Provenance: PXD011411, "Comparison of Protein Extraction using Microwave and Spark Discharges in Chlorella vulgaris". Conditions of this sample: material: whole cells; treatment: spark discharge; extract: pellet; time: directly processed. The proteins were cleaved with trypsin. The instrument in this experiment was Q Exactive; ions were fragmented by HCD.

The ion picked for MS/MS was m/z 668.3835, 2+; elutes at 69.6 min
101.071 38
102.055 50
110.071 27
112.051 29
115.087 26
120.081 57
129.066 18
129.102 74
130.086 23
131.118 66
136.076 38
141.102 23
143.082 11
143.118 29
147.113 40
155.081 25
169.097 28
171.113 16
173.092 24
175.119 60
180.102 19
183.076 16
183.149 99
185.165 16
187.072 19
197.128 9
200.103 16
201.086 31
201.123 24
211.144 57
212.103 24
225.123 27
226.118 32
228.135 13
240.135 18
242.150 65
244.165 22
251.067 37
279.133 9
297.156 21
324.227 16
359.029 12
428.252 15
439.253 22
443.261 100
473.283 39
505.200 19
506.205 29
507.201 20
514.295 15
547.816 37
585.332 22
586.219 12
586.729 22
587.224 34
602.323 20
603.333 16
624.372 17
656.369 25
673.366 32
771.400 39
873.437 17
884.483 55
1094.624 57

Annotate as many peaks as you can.
y1 = 147.113; y4 = 443.261; y5 = 514.295; y6 = 585.332; y7 = 656.369; y8 = 771.400; y9 = 884.483; y11 = 1094.624; y11++ = 547.816; b2 = 242.150; y1-H2O = 129.102; y1-NH3 = 130.086; y2-NH3 = 201.123; y12-NH3++ = 603.333; b2-NH3 = 225.123; AAP internal = 240.135; APQ internal = 297.156; PIL internal = 324.227; PILD internal = 439.253; imm. Q = 101.071

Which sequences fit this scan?
LQPILDAAAPQAK
Reliability: very strong, 99%

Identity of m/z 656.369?
The ion observed at m/z 656.369 is y7. It represents the last 7 residues (AAAPQAK), charge 1+.

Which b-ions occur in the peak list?
b2.

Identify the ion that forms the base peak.
m/z 443.261 = y4; the last 4 residues (PQAK), charge 1+.